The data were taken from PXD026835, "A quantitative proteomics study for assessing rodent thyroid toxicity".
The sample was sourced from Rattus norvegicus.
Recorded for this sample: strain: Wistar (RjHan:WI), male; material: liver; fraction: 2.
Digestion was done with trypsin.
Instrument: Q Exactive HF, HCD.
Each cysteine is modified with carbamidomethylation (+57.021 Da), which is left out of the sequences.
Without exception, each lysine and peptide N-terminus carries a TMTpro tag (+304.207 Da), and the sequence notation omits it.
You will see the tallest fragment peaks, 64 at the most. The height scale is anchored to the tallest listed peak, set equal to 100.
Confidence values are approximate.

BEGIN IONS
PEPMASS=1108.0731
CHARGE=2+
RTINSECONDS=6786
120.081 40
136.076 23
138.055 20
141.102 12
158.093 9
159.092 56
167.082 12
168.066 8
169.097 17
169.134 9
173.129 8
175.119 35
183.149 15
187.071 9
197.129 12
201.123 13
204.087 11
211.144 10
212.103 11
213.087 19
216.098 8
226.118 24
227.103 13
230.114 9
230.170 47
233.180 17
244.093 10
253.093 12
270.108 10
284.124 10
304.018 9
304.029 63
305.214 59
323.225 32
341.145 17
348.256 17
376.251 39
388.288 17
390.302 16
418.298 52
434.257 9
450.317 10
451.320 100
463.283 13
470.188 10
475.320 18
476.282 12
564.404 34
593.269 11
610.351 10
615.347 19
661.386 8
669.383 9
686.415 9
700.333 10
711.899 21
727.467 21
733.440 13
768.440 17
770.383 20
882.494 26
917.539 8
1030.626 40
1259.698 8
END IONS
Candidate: ASFCWNDLSLLQSITR (0.90)
Chemical formula: C92[13C]7H156N24[15N]2O29S | Monoisotopic mass: 2214.1428 Da | Matched intensity: 28% | Bond coverage: 9 of 15 | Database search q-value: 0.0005 | Source protein: 2-Hydroxyacid oxidase 2 (Hao2, Q07523) | Organism: Rattus norvegicus | Order not shown by the fragments: N6-D7, S9-Q12, S13-T15
What each peak is: y1 at 175.119, y4 at 476.282, y8 at 917.539, y9 at 1030.626, y11 at 1259.698, b1 at 376.251, b2 at 463.283, b3 at 610.351, b4 at 770.383, y1-NH3 at 158.093, a1 at 348.256, F immonium at 120.081, W immonium at 159.092, whole tag at 305.214